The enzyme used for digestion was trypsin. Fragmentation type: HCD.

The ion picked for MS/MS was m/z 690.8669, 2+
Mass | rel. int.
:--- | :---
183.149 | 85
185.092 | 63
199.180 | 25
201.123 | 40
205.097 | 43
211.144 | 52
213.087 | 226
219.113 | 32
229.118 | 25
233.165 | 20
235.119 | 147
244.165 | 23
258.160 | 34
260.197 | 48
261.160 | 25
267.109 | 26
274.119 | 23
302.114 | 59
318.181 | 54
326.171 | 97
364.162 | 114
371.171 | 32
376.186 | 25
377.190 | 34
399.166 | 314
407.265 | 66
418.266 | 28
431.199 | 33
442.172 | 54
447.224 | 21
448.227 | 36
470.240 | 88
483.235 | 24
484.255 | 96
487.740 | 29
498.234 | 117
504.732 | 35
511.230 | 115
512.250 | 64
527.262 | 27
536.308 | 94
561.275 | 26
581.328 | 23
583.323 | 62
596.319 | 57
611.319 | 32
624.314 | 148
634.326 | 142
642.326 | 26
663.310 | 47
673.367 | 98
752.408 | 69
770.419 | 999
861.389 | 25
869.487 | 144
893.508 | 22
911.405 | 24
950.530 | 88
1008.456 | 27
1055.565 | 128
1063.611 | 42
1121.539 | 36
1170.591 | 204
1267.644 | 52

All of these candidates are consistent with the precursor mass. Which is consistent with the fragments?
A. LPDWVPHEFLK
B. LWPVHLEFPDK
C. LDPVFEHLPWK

A - LPDWVPHEFLK.

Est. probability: 99%
Peak labels:
ion	m/z
y2	260.197
y3	407.265
y4	536.308
y5	673.367
y6	770.419
y7	869.487
y8	1055.565
y9	1170.591
y10	1267.644
y10(2+)	634.326
b2	211.144
b3	326.171
b4	512.250
b5	611.319
b8(2+)	487.740
b9	1121.539
b9(2+)	561.275
y6-H2O	752.408
a2	183.149
a4	484.255
a5	583.323
PD-CO internal	185.092
PD internal	213.087
FL-CO internal	233.165
PH internal	235.119
FL internal	261.160
HE internal	267.109
DW-CO internal	274.119
DW internal	302.114
PHE internal	364.162
PDW internal	399.166
PDWV internal	498.234
PHEF internal	511.230
HEFL internal	527.262
PHEFL internal	624.314